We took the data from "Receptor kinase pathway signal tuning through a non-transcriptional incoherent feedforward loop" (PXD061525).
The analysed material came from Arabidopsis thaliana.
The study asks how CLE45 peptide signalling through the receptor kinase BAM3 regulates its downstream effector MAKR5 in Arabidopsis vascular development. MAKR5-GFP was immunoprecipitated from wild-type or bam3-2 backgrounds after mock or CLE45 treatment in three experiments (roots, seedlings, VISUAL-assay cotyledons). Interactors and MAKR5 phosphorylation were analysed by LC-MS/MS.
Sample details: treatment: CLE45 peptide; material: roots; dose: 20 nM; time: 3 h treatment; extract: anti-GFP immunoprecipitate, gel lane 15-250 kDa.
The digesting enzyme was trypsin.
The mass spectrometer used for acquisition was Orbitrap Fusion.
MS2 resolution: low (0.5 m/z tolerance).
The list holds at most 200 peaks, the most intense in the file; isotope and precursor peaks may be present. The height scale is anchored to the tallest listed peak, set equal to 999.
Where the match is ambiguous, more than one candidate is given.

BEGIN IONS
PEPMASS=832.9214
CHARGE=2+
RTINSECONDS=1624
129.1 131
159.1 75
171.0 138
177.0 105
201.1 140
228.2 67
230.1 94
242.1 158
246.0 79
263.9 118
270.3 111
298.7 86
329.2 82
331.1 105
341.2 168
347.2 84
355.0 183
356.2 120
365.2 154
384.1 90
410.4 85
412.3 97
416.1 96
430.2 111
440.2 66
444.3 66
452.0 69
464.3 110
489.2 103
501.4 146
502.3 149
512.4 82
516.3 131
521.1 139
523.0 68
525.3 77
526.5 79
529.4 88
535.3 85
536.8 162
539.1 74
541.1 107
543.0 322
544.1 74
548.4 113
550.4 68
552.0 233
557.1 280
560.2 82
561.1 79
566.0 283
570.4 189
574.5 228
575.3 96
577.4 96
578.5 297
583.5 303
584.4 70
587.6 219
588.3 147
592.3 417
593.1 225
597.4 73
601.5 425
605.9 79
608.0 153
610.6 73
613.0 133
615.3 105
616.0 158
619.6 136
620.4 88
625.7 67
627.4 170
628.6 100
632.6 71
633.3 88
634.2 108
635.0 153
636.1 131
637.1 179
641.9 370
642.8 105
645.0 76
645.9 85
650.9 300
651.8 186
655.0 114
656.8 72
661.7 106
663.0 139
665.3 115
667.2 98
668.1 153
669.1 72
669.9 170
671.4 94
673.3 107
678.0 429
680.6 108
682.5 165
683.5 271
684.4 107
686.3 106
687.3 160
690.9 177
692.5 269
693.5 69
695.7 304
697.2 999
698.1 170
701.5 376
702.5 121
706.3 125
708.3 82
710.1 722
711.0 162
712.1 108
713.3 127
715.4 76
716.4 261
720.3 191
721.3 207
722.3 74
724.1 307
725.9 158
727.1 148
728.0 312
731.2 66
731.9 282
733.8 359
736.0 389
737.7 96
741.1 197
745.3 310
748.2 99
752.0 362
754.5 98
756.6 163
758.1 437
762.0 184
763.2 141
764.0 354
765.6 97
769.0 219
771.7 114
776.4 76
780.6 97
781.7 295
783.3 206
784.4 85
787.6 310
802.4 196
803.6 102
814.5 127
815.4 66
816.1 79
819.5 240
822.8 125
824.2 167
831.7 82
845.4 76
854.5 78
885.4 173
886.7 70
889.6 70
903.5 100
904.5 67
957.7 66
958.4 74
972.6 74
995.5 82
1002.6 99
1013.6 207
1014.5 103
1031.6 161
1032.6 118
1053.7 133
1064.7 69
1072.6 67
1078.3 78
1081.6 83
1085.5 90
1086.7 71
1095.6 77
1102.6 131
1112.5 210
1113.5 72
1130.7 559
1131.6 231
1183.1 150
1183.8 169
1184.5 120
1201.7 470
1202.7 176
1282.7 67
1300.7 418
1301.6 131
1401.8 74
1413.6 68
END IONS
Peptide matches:
#1 EAKDKETTQVAVTSAS, 99%
Modifications: none | Matched intensity: 18% | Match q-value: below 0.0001 | Precursor neutral mass: 1663.828 Da
Peaks accounted for: 1130.7 -> b10 | 1201.7 -> b11 | 601.5 -> b11^2 | 1300.7 -> b12 | 701.5 -> b6 | 650.9 -> b12^2 | 1131.6 -> b10 13C | 1013.6 -> b9-H2O | 802.4 -> b7 | 1202.7 -> b11 13C | 1183.8 -> b11-H2O | 824.2 -> precursor-H2O^2 | 1031.6 -> b9 | 365.2 -> y4 | 201.1 -> b2 | 1301.6 -> b12 13C | 702.5 -> b6 13C | 1032.6 -> b9 13C | 464.3 -> y5 | 177.0 -> y2 | 1014.5 -> b9-H2O 13C | 803.6 -> b7 13C | 903.5 -> b8 | 535.3 -> y6 | 329.2 -> b3 | 845.4 -> y9-H2O | 1401.8 -> b13 | 904.5 -> b8 13C | 1282.7 -> b12-H2O | 444.3 -> b4